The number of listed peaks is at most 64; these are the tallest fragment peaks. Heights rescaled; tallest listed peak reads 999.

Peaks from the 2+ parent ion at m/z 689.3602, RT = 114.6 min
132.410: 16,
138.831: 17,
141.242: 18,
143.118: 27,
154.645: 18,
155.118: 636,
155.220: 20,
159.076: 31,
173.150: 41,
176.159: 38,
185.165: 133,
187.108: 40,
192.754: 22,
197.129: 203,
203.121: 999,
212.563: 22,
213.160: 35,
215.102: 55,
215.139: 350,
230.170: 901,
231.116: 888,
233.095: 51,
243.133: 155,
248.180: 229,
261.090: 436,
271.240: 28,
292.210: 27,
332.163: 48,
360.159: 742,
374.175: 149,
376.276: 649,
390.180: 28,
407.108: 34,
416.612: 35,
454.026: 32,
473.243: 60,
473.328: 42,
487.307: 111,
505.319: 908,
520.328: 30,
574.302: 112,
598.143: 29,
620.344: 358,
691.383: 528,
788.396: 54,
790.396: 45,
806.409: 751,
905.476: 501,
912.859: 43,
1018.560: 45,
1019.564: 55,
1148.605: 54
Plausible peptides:
* VMEIVDADEK(tmt)	99%
Modifications: a TMT 6/10/11-plex tag on K10 | Calculated monoisotopic mass: 1376.7060 Da | Explained intensity: 84% | Cleavages seen: 8 of 9 | Protein: FACT complex subunit SPT16 (SUPT16H, Q9Y5B9) | Residues: 202-211 | Species: Homo sapiens | Order not fixed by the main ion series: V1-M2
Peak assignments:
mz,ion
185.165,internal IV-CO
187.108,internal VD-CO
203.121,a2
213.160,internal IV
215.102,internal VD
215.139,internal EI-CO
230.170,tag ion
231.116,b2
233.095,internal ME-CO
243.133,internal EI
261.090,internal ME
332.163,a3
360.159,b3
374.175,internal MEI
376.276,y1
473.243,b4
487.307,y2-H2O
505.319,y2
574.302,y8 2+
620.344,y3
691.383,y4
788.396,y5-H2O
806.409,y5
905.476,y6
1018.560,y7
1019.564,y7 isotope

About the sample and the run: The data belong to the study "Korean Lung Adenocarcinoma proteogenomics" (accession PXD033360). The biological source of the sample is Homo sapiens. Sample details: material: lung tissue; clinical group: never-smoker lung adenocarcinoma without EGFR or ALK alteration; extract: tryptic peptides, high-pH reversed-phase fraction, global proteome; fraction: 5. Digestion was done with trypsin. Acquired on Q Exactive with HCD.